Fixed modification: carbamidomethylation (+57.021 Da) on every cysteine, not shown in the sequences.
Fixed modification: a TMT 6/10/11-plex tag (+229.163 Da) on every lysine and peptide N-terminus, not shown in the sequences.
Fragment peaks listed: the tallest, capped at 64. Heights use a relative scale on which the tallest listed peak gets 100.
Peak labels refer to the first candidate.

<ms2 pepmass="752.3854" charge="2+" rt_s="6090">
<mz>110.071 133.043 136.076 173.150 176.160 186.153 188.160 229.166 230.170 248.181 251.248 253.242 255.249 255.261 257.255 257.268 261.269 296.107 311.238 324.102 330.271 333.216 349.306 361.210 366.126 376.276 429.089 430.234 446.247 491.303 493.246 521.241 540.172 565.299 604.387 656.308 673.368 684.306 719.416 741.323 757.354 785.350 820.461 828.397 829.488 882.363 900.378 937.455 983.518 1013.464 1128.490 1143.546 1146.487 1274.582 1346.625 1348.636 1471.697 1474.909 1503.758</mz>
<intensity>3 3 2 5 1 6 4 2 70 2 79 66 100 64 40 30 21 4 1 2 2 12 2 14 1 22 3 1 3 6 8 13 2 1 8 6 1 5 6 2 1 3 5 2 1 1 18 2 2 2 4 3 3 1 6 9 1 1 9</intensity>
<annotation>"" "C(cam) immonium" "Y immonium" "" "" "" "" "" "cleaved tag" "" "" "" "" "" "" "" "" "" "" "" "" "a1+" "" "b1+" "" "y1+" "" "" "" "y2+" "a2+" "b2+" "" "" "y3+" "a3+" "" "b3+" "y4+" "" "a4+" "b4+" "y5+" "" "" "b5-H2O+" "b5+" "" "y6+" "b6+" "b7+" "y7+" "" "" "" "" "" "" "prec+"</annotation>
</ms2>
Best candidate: MCYTDLDK, 99%
Modifications: only the fixed ones | Chemical formula: C59[13C]8H108N12[15N]2O20S2 | Precursor mass error: +3.2 ppm | Intensity explained: 32% | Precursor neutral mass: 1502.756 Da

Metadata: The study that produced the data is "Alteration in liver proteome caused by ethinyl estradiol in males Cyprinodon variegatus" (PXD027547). In terms of species, the sample is from Cyprinodon variegatus. The digest was prepared with trypsin. Measurements were performed with LTQ Orbitrap Elite as the instrument.